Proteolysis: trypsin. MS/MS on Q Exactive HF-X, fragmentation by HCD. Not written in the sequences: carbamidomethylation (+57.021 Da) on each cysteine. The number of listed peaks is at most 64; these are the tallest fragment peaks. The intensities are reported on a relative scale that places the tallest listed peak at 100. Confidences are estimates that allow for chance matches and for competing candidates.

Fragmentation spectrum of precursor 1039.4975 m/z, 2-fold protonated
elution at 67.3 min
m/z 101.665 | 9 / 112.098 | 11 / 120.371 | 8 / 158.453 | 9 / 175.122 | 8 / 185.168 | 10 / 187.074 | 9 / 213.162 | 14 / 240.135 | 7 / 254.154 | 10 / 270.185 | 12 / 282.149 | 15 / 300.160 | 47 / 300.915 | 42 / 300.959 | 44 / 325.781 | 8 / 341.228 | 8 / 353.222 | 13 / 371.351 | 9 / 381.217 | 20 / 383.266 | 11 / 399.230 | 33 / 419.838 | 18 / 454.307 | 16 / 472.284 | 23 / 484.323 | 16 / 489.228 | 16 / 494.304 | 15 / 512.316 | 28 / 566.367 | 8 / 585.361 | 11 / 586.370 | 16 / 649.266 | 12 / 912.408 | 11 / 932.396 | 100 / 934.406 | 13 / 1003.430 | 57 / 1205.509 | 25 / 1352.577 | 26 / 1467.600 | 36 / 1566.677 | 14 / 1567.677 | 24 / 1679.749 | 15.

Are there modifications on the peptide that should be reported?
Yes. On the peptide: oxidation on W9.

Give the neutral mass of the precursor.
Applying (m/z − 1.00728) × 2 yields 2076.980 Da.

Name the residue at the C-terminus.
R, arginine.

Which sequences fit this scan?
EGLVLVDFW[+15.9949]APWCGPCR - 90%

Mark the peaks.
932.396 y7; 1003.430 y8; 300.160 b3; 1467.600 y11; 399.230 b4; 512.316 b5; 1352.577 y10; 1205.509 y9; 1567.677 y12 M+1; 381.217 b4-H2O; 489.228 y4; 494.304 b5-H2O; 282.149 b3-H2O; 1679.749 y13; 1566.677 y12; 213.162 internal LV; 270.185 internal GLV; 649.266 y5; 383.266 internal GLVL; 185.168 internal LV-CO; 187.074 b2; 175.122 y1